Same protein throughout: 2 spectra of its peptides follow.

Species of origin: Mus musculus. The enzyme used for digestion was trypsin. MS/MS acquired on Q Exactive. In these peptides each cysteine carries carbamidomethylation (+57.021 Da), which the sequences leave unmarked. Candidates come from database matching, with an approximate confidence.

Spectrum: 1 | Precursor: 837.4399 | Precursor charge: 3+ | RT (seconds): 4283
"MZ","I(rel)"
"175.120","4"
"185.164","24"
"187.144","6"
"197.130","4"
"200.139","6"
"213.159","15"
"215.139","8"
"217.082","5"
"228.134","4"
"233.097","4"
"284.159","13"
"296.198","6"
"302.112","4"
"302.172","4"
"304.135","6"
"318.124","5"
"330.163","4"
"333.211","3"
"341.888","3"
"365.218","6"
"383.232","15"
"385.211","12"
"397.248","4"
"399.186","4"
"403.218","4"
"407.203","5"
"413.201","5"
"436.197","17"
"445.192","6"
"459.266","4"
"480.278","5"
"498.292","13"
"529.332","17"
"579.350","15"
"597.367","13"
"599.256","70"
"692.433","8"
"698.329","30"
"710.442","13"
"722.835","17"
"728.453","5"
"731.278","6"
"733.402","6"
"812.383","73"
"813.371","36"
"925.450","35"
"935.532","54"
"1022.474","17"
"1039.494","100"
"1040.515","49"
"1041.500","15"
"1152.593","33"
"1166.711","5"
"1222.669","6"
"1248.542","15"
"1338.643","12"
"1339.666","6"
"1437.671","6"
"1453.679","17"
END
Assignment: VISTLTISEIDWLNLNVYTCR
Conf.: 99%
Ion assignments: 175.120 y1, 436.197 y3, 599.256 y4, 698.329 y5, 812.383 y6, 925.450 y7, 1039.494 y8, 1152.593 y9, 1338.643 y10, 1453.679 y11, 213.159 b2, 728.453 b7, 318.124 y2-NH3, 1022.474 y8-NH3, 383.232 b4-H2O, 597.367 b6-H2O, 710.442 b7-H2O, 185.164 a2, 187.144 int(TL-CO), 200.139 int(LN-CO), 215.139 int(TL), 217.082 int(SE), 228.134 int(LN), 284.159 int(IST-H2O), 302.112 int(DW), 302.172 int(IST), 330.163 int(ISE), 403.218 int(STLT), 445.192 int(SEID)

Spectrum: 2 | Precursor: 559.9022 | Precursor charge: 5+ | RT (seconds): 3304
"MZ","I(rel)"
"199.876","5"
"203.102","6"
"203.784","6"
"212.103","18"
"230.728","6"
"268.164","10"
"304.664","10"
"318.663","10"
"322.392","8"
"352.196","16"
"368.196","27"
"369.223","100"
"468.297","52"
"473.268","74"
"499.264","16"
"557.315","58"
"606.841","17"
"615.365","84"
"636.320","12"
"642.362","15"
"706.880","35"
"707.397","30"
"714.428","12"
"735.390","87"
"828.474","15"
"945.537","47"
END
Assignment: NRDLHVPIPAVAEMNPNVNVFVPPR
Conf.: 99%
Ion assignments: 369.223 y3, 468.297 y4, 615.365 y5, 714.428 y6, 828.474 y7, 499.264 b4, 636.320 b5, 318.663 b5++, 735.390 b6, 368.196 b6++, 945.537 b8, 473.268 b8++, 557.315 b10++, 606.841 b11++, 642.362 b12++, 706.880 b13++, 352.196 y3-NH3, 707.397 a6, 212.103 int(NP), 268.164 int(PAV)

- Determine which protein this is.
  Immunoglobulin heavy constant mu (Ighm, P01872).

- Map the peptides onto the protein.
  NRDLHVPIPAVAEMNPNVNVFVPPR (96-120), VISTLTISEIDWLNLNVYTCR (179-199).

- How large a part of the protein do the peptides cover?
  Sequence coverage: 46/454 residues, 10%.